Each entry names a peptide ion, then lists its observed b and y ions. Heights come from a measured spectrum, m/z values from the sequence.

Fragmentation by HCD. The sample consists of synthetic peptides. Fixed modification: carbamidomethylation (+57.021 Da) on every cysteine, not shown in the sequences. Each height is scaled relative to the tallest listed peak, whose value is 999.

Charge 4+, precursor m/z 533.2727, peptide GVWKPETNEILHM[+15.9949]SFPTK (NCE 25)
147.113 | 35 (y1); 157.097 | 239 (b2); 343.176 | 9 (b3); 345.213 | 39 (y3); 349.187 | 6 (b6²⁺);
432.208 | 26 (y7²⁺); 478.575 | 10 (y12³⁺); 488.750 | 42 (y8²⁺); 545.292 | 60 (y9²⁺); 553.940 | 35 (y14³⁺);
579.314 | 19 (y5); 596.638 | 156 (y15³⁺); 609.813 | 55 (y10²⁺); 658.664 | 999 (y16³⁺); 666.834 | 71 (y11²⁺);
697.367 | 21 (b6); 717.358 | 40 (y12²⁺); 726.349 | 20 (y6); 798.414 | 112 (b7); 830.406 | 853 (y14²⁺);
863.408 | 21 (y7); 976.492 | 17 (y8)

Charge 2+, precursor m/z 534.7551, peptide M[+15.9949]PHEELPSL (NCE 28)
110.071 | 16 (immonium H); 132.102 | 160 (y1); 219.134 | 63 (y2); 245.095 | 23 (b2); 316.187 | 520 (y3);
320.623 | 13 (b5²⁺); 377.165 | 37 (b6²⁺); 382.154 | 18 (b3); 425.692 | 77 (b7²⁺); 429.271 | 17 (y4);
469.208 | 31 (b8²⁺); 511.197 | 20 (b4); 640.240 | 145 (b5); 753.324 | 999 (b6); 937.408 | 134 (b8)

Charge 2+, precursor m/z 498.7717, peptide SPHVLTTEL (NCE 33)
132.102 | 999 (y1); 185.092 | 129 (b2); 211.113 | 4 (b4²⁺); 261.145 | 49 (y2); 267.655 | 32 (b5²⁺);
318.179 | 12 (b6²⁺); 322.151 | 325 (b3); 362.192 | 25 (y3); 368.703 | 10 (b7²⁺); 421.219 | 524 (b4);
534.303 | 509 (b5); 635.351 | 174 (b6); 736.399 | 82 (b7); 865.441 | 102 (b8)

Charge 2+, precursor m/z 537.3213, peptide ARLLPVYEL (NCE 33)
132.102 | 210 (y1); 228.146 | 22 (b2); 261.145 | 51 (y2); 276.187 | 121 (b5²⁺); 325.721 | 16 (b6²⁺);
341.230 | 25 (b3); 407.253 | 28 (b7²⁺); 424.208 | 33 (y3); 454.314 | 270 (b4); 471.774 | 17 (b8²⁺);
551.366 | 26 (b5); 620.329 | 31 (y5); 650.435 | 999 (b6); 813.498 | 690 (b7); 942.541 | 360 (b8)